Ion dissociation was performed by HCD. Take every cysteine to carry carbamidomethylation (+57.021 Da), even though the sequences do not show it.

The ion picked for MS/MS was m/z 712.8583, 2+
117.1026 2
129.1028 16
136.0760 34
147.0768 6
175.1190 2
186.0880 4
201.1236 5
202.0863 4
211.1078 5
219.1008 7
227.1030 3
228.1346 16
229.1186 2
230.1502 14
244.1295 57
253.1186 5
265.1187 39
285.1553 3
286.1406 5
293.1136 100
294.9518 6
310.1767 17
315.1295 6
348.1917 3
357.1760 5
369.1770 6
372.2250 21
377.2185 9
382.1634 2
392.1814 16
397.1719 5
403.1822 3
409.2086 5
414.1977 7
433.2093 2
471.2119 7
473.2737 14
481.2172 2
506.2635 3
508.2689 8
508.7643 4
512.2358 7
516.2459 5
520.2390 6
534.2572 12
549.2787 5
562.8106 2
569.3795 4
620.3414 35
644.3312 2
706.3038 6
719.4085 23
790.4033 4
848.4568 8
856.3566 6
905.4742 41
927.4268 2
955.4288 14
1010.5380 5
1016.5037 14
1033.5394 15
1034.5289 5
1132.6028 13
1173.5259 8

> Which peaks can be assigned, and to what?
mz,ion
147.0768,y1
244.1295,y2
372.2250,y3
473.2737,y4
620.3414,y5
719.4085,y6
848.4568,y7
905.4742,y8
1033.5394,y9
1132.6028,y10
293.1136,b2
392.1814,b3
520.2390,b4
706.3038,b6
227.1030,y2-NH3
1016.5037,y9-NH3
508.2689,y9-H2O^2+
265.1187,a2
186.0880,int. QG
201.1236,int. EV-CO
211.1078,int. EV-H2O
228.1346,int. VQ
229.1186,int. EV
230.1502,int. TK
285.1553,int. VQG
286.1406,int. GEV
315.1295,int. QGE
348.1917,int. VFT
357.1760,int. EVQ
377.2185,int. FTK
414.1977,int. EVQG
433.2093,int. GEVF
136.0760,imm Y

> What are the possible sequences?
- YEVQGEVFTKPQ (confidence 99%)

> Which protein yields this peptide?
C-reactive protein (CRP, P02741), residues 210 to 221.

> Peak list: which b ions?
b2, b3, b4 and b6.